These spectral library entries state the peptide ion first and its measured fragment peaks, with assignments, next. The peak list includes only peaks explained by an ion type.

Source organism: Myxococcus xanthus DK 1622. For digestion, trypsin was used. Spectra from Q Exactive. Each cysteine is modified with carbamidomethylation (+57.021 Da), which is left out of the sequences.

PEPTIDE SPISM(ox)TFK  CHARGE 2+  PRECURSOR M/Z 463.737
70.066:100 imm. P
74.061:8 imm. T
84.082:12 imm. K-NH3
86.097:79 imm. L/I
104.053:13 imm. M
120.081:20 imm. F
129.102:20 y1-H2O
130.086:8 y1-NH3
147.113:11 y1
157.097:47 a2
173.128:2 IS-CO internal
183.114:2 IS-H2O internal
183.149:27 PI-CO internal
185.092:30 b2
201.124:7 IS internal
211.145:7 PI internal
276.168:3 y2-H2O
294.181:8 y2
336.123:2 SM(ox)T internal
388.222:16 y7-CH4SO++
395.228:5 y3
420.221:24 y7++
542.263:2 y4
565.299:20 y5-CH4SO
629.294:28 y5
678.384:14 y6-CH4SO
742.378:20 y6
Confidence in the match: almost certain

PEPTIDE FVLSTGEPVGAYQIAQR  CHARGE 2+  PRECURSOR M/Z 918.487
136.076:5 imm. Y
159.077:3 TG internal
169.133:5 PV-CO internal
175.119:9 y1
187.071:4 GE internal
189.087:3 ST internal
197.129:4 PV internal
201.123:6 LS internal
213.160:3 VL internal
219.149:32 a2
247.144:44 b2
288.119:4 TGE internal
303.176:5 y2
360.229:8 b3
375.153:7 STGE internal
429.248:4 b4-H2O
487.299:4 y4
551.805:11 y10++
615.358:5 y5
778.422:9 y6
849.459:4 y7
906.480:24 y8
1005.551:3 y9
1102.601:100 y10
1231.644:10 y11
1288.665:26 y12
1389.708:13 y13
1476.740:17 y14
1589.841:6 y15
Confidence in the match: almost certain